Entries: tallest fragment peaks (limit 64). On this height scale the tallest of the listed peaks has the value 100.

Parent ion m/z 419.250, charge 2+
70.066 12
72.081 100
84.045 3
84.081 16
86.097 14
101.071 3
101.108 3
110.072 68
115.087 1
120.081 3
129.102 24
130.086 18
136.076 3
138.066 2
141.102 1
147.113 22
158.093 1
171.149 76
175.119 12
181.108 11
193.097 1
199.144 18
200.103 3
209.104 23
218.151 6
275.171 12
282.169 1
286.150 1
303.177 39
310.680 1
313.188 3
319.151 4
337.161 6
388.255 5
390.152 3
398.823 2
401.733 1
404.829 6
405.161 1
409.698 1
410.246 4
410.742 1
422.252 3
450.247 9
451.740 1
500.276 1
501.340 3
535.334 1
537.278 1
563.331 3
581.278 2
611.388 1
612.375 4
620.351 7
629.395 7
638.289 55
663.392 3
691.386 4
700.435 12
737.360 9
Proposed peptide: HAQLLGAK (0.60) or HAQILGAK (0.35)
The sequence fits with Ile and with Leu.
Neutral mass: 836.485 Da
Fragment ions (top candidate): 110.072 = immonium H; 129.102 = y1-H2O; 209.104 = b2; 147.113 = y1; 130.086 = y1-NH3; 84.081 = immonium K-NH3; 86.097 = immonium L/I; 275.171 = y3; 700.435 = y7; 181.108 = a2; 450.247 = b4; 629.395 = y6; 620.351 = b6; 337.161 = b3; 218.151 = y2; 388.255 = y4; 319.151 = b3-H2O; 410.246 = prec-H2O^2; 691.386 = b7; 612.375 = y6-NH3; 563.331 = b5; 84.045 = immonium Q-NH3; 501.340 = y5; 313.188 = int AQL; 101.108 = immonium K; 422.252 = a4; 663.392 = a7; 101.071 = immonium Q; 310.680 = b6^2; 410.742 = prec-NH3^2; 282.169 = b5^2; 535.334 = a5

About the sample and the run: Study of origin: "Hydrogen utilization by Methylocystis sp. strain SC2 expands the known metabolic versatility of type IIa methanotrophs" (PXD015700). The sample material stems from Methylocystis hydrogenophila. Sample details: strain: SC2; material: cells. Proteins were digested with trypsin. Source instrument: Q Exactive.